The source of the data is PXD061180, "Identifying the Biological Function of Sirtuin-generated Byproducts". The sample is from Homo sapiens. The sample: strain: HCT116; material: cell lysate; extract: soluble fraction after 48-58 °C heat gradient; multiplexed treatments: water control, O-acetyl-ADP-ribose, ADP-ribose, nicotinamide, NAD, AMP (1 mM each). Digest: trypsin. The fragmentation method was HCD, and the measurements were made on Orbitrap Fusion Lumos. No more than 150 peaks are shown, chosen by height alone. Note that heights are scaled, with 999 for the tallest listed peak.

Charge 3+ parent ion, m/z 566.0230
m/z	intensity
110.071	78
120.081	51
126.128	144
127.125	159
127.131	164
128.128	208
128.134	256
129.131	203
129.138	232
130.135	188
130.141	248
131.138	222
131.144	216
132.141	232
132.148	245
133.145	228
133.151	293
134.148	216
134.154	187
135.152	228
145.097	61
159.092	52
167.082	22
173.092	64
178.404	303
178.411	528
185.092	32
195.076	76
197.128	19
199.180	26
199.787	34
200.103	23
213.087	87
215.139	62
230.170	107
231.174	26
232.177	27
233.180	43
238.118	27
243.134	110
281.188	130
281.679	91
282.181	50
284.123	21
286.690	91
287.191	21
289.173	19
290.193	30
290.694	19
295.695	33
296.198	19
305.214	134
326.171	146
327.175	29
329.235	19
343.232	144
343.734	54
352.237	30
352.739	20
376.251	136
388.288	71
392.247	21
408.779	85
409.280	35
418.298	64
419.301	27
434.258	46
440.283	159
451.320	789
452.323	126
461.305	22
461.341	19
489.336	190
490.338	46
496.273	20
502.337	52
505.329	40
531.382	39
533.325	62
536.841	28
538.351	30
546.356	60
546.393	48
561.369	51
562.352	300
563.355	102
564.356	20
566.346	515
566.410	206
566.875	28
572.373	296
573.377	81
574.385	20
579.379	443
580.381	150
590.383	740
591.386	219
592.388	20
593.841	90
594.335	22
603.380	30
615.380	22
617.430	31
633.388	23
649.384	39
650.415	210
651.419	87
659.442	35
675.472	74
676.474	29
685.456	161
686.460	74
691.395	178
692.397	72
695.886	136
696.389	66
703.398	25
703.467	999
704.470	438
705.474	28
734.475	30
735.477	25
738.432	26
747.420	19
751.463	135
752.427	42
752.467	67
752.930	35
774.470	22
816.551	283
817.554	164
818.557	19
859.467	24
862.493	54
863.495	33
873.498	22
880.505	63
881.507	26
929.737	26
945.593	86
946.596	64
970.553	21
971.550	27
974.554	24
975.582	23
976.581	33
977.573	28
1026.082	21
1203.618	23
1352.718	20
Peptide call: (tmtpro)-AITILETAQK(tmtpro)
Certainty: 0.99
Mods: a TMTpro tag on the N-terminus and a TMTpro tag on K10
Elemental formula: C64[13C]14H136N14[15N]4O22
Calculated mass: 1695.0428 Da
Share of listed intensity explained: 69%
From protein: E3 ubiquitin-protein ligase UBR5 (UBR5, O95071)
Residues: 1129-1138
Protein's organism: Homo sapiens
Termini: one end was not made by the enzyme
Order taken from the database: none
Explained peaks: y1 = 451.320, y2 = 579.379, y2(2+) = 290.193, y3 = 650.415, y4 = 751.463, y5 = 880.505, b1 = 376.251, b2 = 489.336, b3 = 590.383, b4 = 703.467, b5 = 816.551, b6 = 945.593, y2-H2O = 561.369, y2-NH3 = 562.352, y2-NH3(2+) = 281.679, y3-NH3 = 633.388, y5-H2O = 862.493, y6-H2O = 975.582, b3-H2O = 572.373, b4-H2O = 685.456, a2 = 461.341, a4 = 675.472, internal TA-CO = 145.097, internal TA = 173.092, internal IT-H2O = 197.128, internal AQ = 200.103, internal IT = 215.139, internal LE = 243.134, cleaved tag = 305.214, reporter ion = 126.128, reporter ion = 127.125, reporter ion = 127.131, reporter ion = 128.128, reporter ion = 128.134, reporter ion = 129.131, reporter ion = 129.138, reporter ion = 130.135, reporter ion = 130.141, reporter ion = 131.138, reporter ion = 131.144, reporter ion = 132.141, reporter ion = 132.148, reporter ion = 133.145, reporter ion = 133.151, reporter ion = 134.148, reporter ion = 134.154, reporter ion = 135.152, y2-NH3(2+) iso1 = 282.181, y2(2+) iso1 = 290.694, y1 iso1 = 452.323, b2 iso1 = 490.338, y2-NH3 iso1 = 563.355, y2-NH3 iso2 = 564.356, b3-H2O iso1 = 573.377, b3-H2O iso2 = 574.385, y2 iso1 = 580.381, b3 iso1 = 591.386, b3 iso2 = 592.388, y3 iso1 = 651.419, a4 iso1 = 676.474, b4-H2O iso1 = 686.460, b4 iso1 = 704.470, b4 iso2 = 705.474, y4 iso1 = 752.467, b5 iso1 = 817.554, b5 iso2 = 818.557, y5-H2O iso1 = 863.495, y5 iso1 = 881.507, b6 iso1 = 946.596